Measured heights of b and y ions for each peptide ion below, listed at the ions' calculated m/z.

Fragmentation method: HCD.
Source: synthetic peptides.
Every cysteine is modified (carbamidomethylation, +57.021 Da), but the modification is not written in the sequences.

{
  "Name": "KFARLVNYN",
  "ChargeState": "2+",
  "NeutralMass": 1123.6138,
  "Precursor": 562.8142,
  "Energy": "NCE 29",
  "ms2": [[133.061, 54, "y1"], [276.171, 9, "b2"], [296.124, 47, "y2"], [358.234, 11, "b6(2+)"], [410.167, 13, "y3"], [415.256, 51, "b7(2+)"], [496.787, 88, "b8(2+)"], [503.309, 11, "b4"], [616.393, 11, "b5"], [715.461, 49, "b6"], [778.421, 6, "y6"], [829.504, 81, "b7"], [849.458, 66, "y7"], [992.568, 32, "b8"], [996.526, 100, "y8"]]
}

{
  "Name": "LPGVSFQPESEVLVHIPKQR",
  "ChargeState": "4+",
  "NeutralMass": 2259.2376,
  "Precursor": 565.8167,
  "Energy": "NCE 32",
  "ms2": [[175.119, 16, "y1"], [211.144, 19, "b2"], [268.166, 9, "b3"], [367.234, 9, "b4"], [389.738, 16, "y6(2+)"], [439.272, 13, "y7(2+)"], [454.266, 17, "b5"], [495.814, 16, "y8(2+)"], [511.291, 53, "y13(3+)"], [528.325, 64, "y4"], [545.348, 23, "y9(2+)"], [601.334, 28, "b6"], [609.870, 13, "y10(2+)"], [641.409, 18, "y5"], [653.385, 84, "y11(2+)"], [716.392, 11, "y19(3+)"], [717.907, 22, "y12(2+)"], [729.393, 41, "b7"], [766.433, 100, "y13(2+)"], [778.468, 28, "y6"], [877.537, 11, "y7"], [990.621, 8, "y8"]]
}

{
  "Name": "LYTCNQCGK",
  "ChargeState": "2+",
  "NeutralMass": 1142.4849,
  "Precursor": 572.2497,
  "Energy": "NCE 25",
  "ms2": [[147.113, 3, "y1"], [204.134, 6, "y2"], [277.155, 33, "b2"], [364.165, 6, "y3"], [378.202, 7, "b3"], [383.652, 2, "y6(2+)"], [434.176, 30, "y7(2+)"], [492.223, 3, "y4"], [515.708, 19, "y8(2+)"], [606.266, 11, "y5"], [652.276, 1, "b5"], [766.297, 20, "y6"], [780.334, 1, "b6"], [867.345, 100, "y7"], [1030.408, 11, "y8"]]
}

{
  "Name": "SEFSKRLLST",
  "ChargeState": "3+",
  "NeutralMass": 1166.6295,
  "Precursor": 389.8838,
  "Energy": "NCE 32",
  "ms2": [[120.066, 100, "y1"], [207.098, 19, "y2"], [217.082, 48, "b2"], [359.235, 56, "y6(2+)"], [368.193, 5, "b6(2+)"], [402.751, 23, "y7(2+)"], [476.285, 25, "y8(2+)"], [481.277, 6, "b8(2+)"], [589.367, 16, "y5"], [717.462, 43, "y6"], [735.378, 5, "b6"], [804.494, 60, "y7"]]
}

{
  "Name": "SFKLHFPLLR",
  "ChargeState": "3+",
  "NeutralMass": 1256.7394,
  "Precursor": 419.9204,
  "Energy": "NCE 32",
  "ms2": [[175.119, 16, "y1"], [201.147, 1, "y3(2+)"], [235.108, 4, "b2"], [249.674, 23, "y4(2+)"], [288.203, 9, "y2"], [307.176, 5, "b5(2+)"], [323.208, 3, "y5(2+)"], [363.203, 2, "b3"], [380.711, 1, "b6(2+)"], [391.737, 12, "y6(2+)"], [401.287, 19, "y3"], [448.279, 3, "y7(2+)"], [476.287, 6, "b4"], [498.340, 100, "y4"], [512.327, 6, "y8(2+)"], [585.861, 3, "y9(2+)"], [613.346, 21, "b5"], [645.408, 21, "y5"], [760.414, 1, "b6"], [782.467, 10, "y6"], [895.551, 4, "y7"]]
}

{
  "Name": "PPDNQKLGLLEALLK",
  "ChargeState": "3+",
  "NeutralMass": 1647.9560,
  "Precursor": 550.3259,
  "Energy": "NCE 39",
  "ms2": [[147.113, 100, "y1"], [195.113, 11, "b2"], [260.197, 75, "y2"], [310.140, 20, "b3"], [340.672, 1, "b6(2+)"], [373.281, 36, "y3"], [397.214, 20, "b7(2+)"], [400.268, 1, "y7(2+)"], [424.183, 52, "b4"], [425.725, 12, "b8(2+)"], [444.318, 51, "y4"], [482.267, 8, "b9(2+)"], [538.809, 10, "b10(2+)"], [549.368, 3, "y10(2+)"], [552.241, 56, "b5"], [573.361, 44, "y5"], [603.330, 17, "b11(2+)"], [638.848, 26, "b12(2+)"], [670.419, 6, "y12(2+)"], [680.336, 79, "b6"], [686.445, 52, "y6"], [695.390, 4, "b13(2+)"], [727.932, 6, "y13(2+)"], [776.459, 12, "y14(2+)"], [793.420, 11, "b7"], [799.529, 15, "y7"], [850.442, 12, "b8"], [856.550, 84, "y8"], [963.526, 10, "b9"], [969.634, 35, "y9"], [1076.610, 4, "b10"], [1097.729, 9, "y10"], [1276.690, 4, "b12"]]
}